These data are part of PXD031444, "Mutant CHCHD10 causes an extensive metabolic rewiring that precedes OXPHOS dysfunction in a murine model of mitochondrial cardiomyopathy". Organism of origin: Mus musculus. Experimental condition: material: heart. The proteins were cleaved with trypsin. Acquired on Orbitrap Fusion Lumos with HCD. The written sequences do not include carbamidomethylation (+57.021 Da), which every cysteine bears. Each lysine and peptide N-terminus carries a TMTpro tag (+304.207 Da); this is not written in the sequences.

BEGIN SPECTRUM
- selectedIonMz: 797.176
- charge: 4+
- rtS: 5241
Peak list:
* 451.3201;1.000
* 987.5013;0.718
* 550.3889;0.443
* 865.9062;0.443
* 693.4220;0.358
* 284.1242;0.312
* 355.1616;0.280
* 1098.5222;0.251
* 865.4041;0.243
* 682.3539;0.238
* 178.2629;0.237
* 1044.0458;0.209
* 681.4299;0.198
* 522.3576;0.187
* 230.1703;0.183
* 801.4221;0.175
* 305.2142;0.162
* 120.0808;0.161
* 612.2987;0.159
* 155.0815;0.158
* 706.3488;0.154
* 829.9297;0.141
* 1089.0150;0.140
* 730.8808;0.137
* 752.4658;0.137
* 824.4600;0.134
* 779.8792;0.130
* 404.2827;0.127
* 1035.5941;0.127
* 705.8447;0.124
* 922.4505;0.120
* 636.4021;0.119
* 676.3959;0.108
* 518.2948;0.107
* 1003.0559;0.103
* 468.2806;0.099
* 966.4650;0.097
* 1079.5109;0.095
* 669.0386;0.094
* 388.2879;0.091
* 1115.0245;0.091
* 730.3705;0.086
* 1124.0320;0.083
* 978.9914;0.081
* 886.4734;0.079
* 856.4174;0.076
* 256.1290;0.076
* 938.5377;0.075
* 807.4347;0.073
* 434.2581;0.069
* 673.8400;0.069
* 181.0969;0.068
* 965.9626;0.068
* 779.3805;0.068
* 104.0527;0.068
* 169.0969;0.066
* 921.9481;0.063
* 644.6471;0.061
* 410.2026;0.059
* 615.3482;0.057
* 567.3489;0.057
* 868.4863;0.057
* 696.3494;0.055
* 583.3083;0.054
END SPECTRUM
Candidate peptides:
1. VYCENQPM[+15.9949]LPIGLSDIPGEAMVK: high
PTMs: oxidation on M8
Monoisotopic mass: 3184.6468 Da
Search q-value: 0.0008
What each peak is:
mz,ion
104.0527,immonium M
284.1242,internal-PGE
305.2142,cleaved tag
355.1616,internal-PGEA
404.2827,b1
451.3201,y1
468.2806,internal-PIGLS
518.2948,y7++
550.3889,y2
567.3489,b2
583.3083,internal-PIGLSD
681.4299,y3
696.3494,y22++++
752.4658,y4
856.4174,b4
938.5377,y6
1098.5222,b6